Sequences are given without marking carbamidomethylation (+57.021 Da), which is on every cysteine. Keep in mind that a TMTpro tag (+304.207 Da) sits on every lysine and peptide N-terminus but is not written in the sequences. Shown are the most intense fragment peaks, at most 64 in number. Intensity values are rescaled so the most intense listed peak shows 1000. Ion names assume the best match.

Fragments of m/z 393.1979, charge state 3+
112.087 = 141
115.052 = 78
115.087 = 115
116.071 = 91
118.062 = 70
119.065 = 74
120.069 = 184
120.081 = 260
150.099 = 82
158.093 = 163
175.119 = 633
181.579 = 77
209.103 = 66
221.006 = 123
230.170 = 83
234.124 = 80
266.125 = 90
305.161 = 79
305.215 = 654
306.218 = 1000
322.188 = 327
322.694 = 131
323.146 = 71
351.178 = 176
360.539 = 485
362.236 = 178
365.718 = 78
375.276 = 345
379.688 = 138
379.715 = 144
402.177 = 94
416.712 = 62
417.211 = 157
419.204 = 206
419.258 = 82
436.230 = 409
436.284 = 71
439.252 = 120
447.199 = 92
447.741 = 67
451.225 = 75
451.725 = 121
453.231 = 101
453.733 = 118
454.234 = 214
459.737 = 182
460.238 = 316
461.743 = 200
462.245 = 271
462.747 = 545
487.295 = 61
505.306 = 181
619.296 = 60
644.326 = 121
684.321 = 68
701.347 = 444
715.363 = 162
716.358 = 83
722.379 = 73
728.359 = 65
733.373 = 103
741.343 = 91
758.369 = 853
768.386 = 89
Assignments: 112.087 (immonium R-NH3); 120.081 (immonium F); 158.093 (y1-NH3+); 175.119 (y1+); 305.161 (y2-NH3+); 305.215 (tag ion); 322.188 (y2+); 322.694 (b4-H3PO4++); 360.539 (p-H3PO4+++); 362.236 (b1+); 379.715 (b5-H3PO4++); 419.204 (y3-NH3+); 419.258 (b2+); 436.230 (y3+)
Proposed peptide: GGS(+79.97)RNFR [high, 99%]
Formula: C40[13C]7H78N15[15N]2O16P
Theoretical neutral mass: 1176.5726 Da
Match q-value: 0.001
Organism: Mus musculus
Measured neutral mass: 1176.572 Da
Residues the ladder does not order: S3-R4

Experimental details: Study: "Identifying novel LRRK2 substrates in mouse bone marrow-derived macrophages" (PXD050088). Organism(s): Mus musculus. Cells lysed in urea buffer, reduced, alkylated, digested with LysC and trypsin, TMTpro 16-plex labelled and pooled. Phosphopeptides enriched by sequential metal oxide affinity chromatography (SMOAC), basic reversed-phase fractionated, analysed on an Orbitrap Eclipse with HCD MS2 or SPS MS3. The sample: material: bone marrow-derived macrophages. The sample was digested using trypsin. MS2 spectra: HCD, acquired on Orbitrap Eclipse.